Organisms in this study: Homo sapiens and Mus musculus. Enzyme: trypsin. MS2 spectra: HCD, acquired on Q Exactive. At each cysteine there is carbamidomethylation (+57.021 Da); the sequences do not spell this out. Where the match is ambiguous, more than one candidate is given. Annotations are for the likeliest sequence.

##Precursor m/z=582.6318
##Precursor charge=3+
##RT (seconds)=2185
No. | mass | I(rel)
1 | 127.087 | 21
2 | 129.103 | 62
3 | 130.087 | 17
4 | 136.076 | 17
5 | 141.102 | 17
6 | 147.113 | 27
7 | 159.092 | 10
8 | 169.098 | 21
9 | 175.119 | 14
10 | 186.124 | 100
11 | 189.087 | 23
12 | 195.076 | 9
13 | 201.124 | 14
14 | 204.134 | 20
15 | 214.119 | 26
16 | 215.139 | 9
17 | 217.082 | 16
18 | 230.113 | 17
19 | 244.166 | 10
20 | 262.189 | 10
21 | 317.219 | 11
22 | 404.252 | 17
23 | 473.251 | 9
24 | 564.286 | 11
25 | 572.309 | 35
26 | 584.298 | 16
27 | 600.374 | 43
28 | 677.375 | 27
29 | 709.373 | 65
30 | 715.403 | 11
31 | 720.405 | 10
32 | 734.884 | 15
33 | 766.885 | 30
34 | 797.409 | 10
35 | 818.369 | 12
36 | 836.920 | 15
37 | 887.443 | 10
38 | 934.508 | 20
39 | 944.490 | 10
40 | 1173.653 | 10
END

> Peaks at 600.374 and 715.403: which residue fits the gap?
Between the peaks lies a gap of 115.029, matching aspartate (D), for which the residue mass is 115.027.

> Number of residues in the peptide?
Length: 17 residues.

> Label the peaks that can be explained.
ion	m/z
y1 +K	147.113
y2 +G	204.134
y3 +L	317.219
y4 +S	404.252
y6 +PV	600.374
y7 +D	715.403
y12	1173.653
y14(2+) +PM(+15.99)	709.373
y14(3+)	473.251
y15(2+) +D	766.885
b2 +NV	214.119
y1-H2O	129.103
y1-NH3	130.087
y14-CH4SO(2+)	677.375
y15-CH4SO(2+)	734.884
a2	186.124
internal SL	201.124

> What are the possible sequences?
1) NVDPM(+15.99)SSGKVDPVSLGK [high, 99%]